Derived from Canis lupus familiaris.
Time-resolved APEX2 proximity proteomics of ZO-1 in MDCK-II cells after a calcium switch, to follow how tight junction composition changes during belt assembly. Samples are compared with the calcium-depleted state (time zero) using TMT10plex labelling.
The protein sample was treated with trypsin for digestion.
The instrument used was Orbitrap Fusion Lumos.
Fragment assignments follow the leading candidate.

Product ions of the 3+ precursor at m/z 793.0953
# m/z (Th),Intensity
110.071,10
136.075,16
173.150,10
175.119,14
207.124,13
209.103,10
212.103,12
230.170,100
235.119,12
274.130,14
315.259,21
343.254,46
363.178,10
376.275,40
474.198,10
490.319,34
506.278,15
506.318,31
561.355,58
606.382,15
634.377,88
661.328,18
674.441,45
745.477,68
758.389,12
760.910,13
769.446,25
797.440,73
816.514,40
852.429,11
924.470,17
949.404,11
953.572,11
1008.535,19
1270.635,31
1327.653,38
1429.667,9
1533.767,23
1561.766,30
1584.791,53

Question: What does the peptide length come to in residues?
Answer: 17 residues.

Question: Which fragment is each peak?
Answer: 376.275 y_1; 490.319 y_2; 561.355 y_3; 674.441 y_4; 745.477 y_5; 816.514 y_6; 953.572 y_7; 343.254 b_1; 506.318 b_2; 634.377 b_3; 797.440 b_4; 1008.535 b_6; 1270.635 b_8; 1327.653 b_9; 1561.766 b_11; 852.429 b_13^2; 315.259 a_1; 606.382 a_3; 769.446 a_4; 1533.767 a_11; 207.124 int. PH-28; 209.103 int. HA; 212.103 int. PN; 235.119 int. PH; 363.178 int. GPHA; 474.198 int. PNFD; 110.071 immonium H; 136.075 immonium Y; 230.170 cleaved tag

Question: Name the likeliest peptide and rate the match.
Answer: (+229.16)-LYQYPNFDGPHAALANK(+229.16)
Confidence: very strong

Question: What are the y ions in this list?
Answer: y1, y2, y3, y4, y5, y6 and y7.

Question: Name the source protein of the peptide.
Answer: Eukaryotic translation initiation factor 2A (EIF2A, A0A8C0MZ02), residues 200 to 216.

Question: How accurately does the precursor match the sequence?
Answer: Since the calculated m/z is 793.0950, the error works out to +0.4 ppm.